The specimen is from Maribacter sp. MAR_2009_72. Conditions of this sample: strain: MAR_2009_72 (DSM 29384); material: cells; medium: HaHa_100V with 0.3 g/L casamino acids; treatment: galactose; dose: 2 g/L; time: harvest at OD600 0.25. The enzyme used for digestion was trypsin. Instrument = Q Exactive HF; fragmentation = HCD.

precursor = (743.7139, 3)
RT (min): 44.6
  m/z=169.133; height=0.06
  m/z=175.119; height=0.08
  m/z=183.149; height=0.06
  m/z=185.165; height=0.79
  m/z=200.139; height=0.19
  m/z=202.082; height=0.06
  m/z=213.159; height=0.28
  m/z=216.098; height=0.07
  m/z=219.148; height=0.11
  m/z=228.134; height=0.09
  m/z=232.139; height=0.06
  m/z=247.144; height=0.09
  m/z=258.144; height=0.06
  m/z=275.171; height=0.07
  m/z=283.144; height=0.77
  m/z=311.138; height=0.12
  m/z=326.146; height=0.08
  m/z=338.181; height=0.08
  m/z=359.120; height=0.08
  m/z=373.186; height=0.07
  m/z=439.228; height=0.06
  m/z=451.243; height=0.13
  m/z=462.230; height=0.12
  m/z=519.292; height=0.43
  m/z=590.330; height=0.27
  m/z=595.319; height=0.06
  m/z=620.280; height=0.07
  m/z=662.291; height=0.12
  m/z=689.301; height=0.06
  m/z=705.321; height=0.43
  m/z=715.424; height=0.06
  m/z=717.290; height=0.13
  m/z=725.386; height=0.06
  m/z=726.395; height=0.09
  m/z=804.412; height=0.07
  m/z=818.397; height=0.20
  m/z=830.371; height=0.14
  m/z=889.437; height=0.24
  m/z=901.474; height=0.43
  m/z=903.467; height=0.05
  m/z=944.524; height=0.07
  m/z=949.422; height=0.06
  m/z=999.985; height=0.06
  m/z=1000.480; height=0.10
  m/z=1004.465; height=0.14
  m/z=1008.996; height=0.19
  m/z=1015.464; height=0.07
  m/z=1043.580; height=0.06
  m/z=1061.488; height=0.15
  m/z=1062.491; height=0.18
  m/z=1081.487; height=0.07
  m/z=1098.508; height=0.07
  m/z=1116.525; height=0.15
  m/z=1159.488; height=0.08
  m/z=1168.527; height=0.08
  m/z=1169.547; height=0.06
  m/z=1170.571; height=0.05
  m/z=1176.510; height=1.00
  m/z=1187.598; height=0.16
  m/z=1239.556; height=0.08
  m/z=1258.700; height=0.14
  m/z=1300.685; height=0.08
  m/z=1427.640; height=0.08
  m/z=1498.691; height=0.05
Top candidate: VISNYTNHIANTPVDAPFQK [0.90]
Monoisotopic mass: 2228.1226 Da | Precursor error: -1.2 ppm | Share of listed intensity explained: 35% | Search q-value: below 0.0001 | Order not shown by the fragments: V1-I2, S3-H8, A10-T12, P13-D15, P17-F18, Q19-K20
Annotation:
a2	185.165
b2	213.159
y2-NH3	258.144
y2	275.171
int PFQ	373.186
y8++	451.243
y4	519.292
y5	590.330
y15-NH3++	818.397
y8	901.474
y18-H2O++	999.985
y18-NH3++	1000.480
y18++	1008.996
y11-NH3	1170.571
y11	1187.598
y12	1300.685